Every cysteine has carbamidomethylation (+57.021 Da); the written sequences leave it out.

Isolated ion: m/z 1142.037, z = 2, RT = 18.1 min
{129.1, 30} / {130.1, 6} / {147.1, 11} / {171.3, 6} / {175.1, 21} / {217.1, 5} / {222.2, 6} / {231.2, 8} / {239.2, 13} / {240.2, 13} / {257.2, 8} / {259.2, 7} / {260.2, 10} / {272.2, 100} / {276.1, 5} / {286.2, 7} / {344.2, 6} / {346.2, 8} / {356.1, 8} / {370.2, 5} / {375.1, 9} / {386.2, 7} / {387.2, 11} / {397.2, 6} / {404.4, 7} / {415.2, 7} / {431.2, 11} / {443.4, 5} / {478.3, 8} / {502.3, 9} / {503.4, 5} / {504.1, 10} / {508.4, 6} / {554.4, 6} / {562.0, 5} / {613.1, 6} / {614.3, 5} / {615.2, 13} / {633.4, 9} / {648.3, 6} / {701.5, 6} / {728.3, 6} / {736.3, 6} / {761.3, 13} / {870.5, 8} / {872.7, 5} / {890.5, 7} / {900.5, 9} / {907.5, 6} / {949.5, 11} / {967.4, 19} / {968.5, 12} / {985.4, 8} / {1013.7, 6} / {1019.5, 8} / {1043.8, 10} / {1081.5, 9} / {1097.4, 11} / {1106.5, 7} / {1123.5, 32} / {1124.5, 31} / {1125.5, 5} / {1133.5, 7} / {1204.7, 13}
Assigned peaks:
y_1	147.1
y_2	260.2
y_3	375.1
y_4	504.1
y_5	633.4
y_6	761.3
y_7	890.5
y_8	1019.5
y_10	1204.7
b_2	257.2
b_7	736.3
y_1-H2O	129.1
y_5-H2O	615.2
b_2-H2O	239.2
b_3-H2O	386.2
b_3-NH3	387.2
Likeliest peptide: KQFSSASSQQGQEEKEEDLK
Confidence: confident, 99%
Modified residues: none | Chemical formula: C94H151N27O39 | Calculated mass: 2282.0662 Da | Bond coverage: 11 of 19 | Species: Homo sapiens | Observed mass: 2282.059 Da | Residues the ladder does not order: K1-Q2, F3-S7, S8-Q10, G11-Q12

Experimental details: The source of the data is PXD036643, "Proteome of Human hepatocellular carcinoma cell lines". Organism of origin: Homo sapiens. The sample: run type: fraction series; strain: HCCLM3; material: cultured cells; health: hepatocellular carcinoma; medium: DMEM with 10% fetal bovine serum; extract: whole-cell lysate tryptic peptides, high-pH reversed-phase fractionated; fraction: 1. The peptides come from proteins digested with trypsin. The spectra come from Q Exactive HF, and fragmentation was by HCD. The fragment scans are low resolution (about ±0.5 m/z).